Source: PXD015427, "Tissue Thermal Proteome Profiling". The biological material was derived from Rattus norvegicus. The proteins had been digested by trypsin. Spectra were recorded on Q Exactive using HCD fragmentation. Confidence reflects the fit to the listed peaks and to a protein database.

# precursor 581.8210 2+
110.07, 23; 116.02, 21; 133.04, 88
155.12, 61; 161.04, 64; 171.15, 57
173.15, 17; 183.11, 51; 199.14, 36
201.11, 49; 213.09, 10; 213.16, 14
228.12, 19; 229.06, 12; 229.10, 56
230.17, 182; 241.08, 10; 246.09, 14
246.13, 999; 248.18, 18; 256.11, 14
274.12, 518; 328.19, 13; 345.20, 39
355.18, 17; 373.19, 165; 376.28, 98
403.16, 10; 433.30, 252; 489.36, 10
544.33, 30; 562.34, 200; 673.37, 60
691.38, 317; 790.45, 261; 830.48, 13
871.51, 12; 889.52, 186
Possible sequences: {"C[+57.0215]IVVEEGK[+229.1629]": 0.99}
Monoisotopic mass: 1161.6267 Da
Precursor mass error: +0.7 ppm
Cleavages seen: 6 of 7
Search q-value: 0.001
Residues whose order the peaks leave open: C1-I2
Fragment matches: 376.28 (y1) | 433.30 (y2) | 562.34 (y3) | 691.38 (y4) | 790.45 (y5) | 889.52 (y6) | 274.12 (b2) | 373.19 (b3) | 544.33 (y3-H2O) | 673.37 (y4-H2O) | 871.51 (y6-H2O) | 256.11 (b2-H2O) | 355.18 (b3-H2O) | 133.04 (a1) | 246.13 (a2) | 345.20 (a3) | 171.15 (internal VV-CO) | 199.14 (internal VV) | 213.16 (internal IV) | 328.19 (internal VVE) | 230.17 (tag ion)